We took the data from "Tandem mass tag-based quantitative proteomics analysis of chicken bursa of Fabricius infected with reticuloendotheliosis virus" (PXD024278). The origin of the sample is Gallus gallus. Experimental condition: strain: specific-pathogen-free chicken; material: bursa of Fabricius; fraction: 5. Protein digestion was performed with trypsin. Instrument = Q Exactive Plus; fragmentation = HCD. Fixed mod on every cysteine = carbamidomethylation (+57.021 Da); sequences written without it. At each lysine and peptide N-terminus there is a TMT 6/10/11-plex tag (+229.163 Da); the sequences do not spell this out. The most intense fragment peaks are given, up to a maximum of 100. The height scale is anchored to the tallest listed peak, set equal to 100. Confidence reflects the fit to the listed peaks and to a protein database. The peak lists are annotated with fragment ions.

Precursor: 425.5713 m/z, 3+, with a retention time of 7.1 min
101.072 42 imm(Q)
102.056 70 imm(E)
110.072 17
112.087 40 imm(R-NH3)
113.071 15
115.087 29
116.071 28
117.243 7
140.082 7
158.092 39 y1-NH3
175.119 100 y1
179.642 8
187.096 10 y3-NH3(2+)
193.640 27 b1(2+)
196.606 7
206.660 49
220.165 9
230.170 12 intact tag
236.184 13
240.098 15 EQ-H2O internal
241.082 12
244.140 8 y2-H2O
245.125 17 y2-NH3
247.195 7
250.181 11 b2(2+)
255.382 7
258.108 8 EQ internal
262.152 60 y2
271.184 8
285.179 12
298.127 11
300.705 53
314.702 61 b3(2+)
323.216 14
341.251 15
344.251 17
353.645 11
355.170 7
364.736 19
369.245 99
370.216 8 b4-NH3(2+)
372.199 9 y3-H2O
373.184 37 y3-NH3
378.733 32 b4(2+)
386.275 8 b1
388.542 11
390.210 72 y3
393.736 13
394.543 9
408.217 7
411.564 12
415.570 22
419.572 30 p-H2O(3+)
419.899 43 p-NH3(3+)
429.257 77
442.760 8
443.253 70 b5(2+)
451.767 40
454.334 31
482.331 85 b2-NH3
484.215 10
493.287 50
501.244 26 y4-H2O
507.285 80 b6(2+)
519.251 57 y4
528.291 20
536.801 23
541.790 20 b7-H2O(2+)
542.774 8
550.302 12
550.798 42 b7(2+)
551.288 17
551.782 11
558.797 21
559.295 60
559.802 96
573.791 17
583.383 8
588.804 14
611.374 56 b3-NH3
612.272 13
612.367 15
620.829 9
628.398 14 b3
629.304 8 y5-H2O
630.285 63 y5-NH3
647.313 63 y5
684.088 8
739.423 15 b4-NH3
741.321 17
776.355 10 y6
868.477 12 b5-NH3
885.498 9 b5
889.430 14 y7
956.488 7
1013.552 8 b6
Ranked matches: {"RLEQEQSR": "99%"}
PTMs: only the fixed ones
Formula: C49[13C]4H92N17[15N]O18
Theoretical neutral mass: 1273.6942 Da
Explained intensity: 55%
Bonds covered: 7 of 7
Protein's organism: Gallus gallus